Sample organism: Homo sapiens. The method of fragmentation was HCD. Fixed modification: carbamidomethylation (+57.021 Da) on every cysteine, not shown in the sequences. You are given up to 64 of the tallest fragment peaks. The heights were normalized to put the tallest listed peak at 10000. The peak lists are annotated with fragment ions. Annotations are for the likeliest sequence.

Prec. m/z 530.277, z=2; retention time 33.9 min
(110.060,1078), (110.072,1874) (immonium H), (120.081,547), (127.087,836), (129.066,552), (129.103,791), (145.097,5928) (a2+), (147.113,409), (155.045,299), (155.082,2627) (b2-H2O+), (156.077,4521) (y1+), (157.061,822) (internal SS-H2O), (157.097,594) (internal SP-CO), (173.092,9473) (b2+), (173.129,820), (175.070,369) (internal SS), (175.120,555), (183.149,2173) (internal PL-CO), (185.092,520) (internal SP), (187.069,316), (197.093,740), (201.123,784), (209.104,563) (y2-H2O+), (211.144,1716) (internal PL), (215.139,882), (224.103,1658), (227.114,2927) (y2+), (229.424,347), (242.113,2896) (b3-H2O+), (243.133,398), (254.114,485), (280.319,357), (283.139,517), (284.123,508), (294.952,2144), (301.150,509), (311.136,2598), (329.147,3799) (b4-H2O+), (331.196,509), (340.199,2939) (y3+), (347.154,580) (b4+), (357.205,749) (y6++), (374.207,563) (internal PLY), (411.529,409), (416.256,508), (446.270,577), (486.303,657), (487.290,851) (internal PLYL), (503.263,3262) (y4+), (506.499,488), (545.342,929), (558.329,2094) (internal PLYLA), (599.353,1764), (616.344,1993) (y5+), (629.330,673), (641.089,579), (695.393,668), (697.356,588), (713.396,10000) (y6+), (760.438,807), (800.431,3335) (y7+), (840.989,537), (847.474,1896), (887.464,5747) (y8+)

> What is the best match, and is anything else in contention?
ATSSPLYLAH
Chance of being right: 99%

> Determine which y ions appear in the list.
y1, y2, y3, y4, y5, y6, y7 and y8.

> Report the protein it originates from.
Lymphotoxin-alpha (LTA, P01374), residues 124 to 133.

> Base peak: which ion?
Assignment for m/z 713.396: y6+, i.e. the last 6 residues (PLYLAH), charge 1+.

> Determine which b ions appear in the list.
b2 and b4.